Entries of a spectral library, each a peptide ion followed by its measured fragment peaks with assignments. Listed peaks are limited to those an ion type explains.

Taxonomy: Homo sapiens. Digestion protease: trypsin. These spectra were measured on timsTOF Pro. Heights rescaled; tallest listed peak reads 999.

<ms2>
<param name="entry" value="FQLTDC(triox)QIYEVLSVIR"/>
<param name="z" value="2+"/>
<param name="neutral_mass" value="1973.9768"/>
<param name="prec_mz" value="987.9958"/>
<Mz>276.136 288.204 387.274 389.220 474.304 490.266 556.206 587.274 587.389 605.294 686.455 756.289 815.497 856.345 866.338 884.343 960.549 969.437 978.560 978.989 979.416 980.405 997.428 1091.643 1142.469 1160.490 1219.704 1271.517 1289.536 1290.534 1370.608 1370.700 1371.697 1388.610 1485.718 1586.768 1699.852</Mz>
<i>256 234 185 359 943 227 30 25 990 152 625 93 828 25 38 535 49 101 999 70 29 43 474 461 34 202 94 28 131 136 31 42 62 124 30 90 33</i>
<ion>"b(2)" "y(2)" "y(3)" "b(3)" "y(4)" "b(4)" "int. C(triox)QIY" "b(5)-H2O" "y(5)" "b(5)" "y(6)" "b(6)" "y(7)" "a(7)" "b(7)-H2O" "b(7)" "y(8)-H2O" "a(8)" "y(8)" "precursor-H2O++" "b(8)-H2O" "b(8)-NH3" "b(8)" "y(9)" "b(9)-H2O" "b(9)" "y(10)" "b(10)-H2O" "b(10)" "b(10) 13C" "b(11)-H2O" "y(11)" "y(11) 13C" "b(11)" "y(12)" "y(13)" "y(14)"</ion>
</ms2>
Match confidence: 0.90